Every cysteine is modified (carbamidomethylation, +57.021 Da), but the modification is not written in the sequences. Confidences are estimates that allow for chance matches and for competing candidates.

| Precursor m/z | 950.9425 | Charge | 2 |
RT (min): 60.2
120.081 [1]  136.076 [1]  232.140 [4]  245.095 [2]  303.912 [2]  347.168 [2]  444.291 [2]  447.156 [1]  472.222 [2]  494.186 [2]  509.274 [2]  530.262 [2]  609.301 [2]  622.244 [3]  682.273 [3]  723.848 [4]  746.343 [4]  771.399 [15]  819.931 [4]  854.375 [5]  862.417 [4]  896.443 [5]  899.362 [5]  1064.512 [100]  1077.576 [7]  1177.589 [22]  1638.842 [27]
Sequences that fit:
#1 ETFCWLPLAYCLN(+0.98)GR [likely]
Neutral mass: 1899.870 Da
Assigned peaks:
| m/z | ion |
|---|---|
| 1064.51 | y9 |
| 1177.59 | y10 |
| 854.38 | y7 |
| 232.14 | y2 |
| 494.19 | int. FCW |
| 347.17 | y3 |
| 136.08 | immonium Y |
| 120.08 | immonium F |

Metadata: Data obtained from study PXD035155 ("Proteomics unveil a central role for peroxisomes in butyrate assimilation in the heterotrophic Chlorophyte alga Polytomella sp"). Organism of origin: Polytomella sp. SAG 198.80. Sample conditions: strain: SAG 198.80; material: cells; medium: HAP medium with acetate (1 gC/L); time: exponential growth phase. Protein cleavage by trypsin. Instrument for these spectra: Q Exactive HF.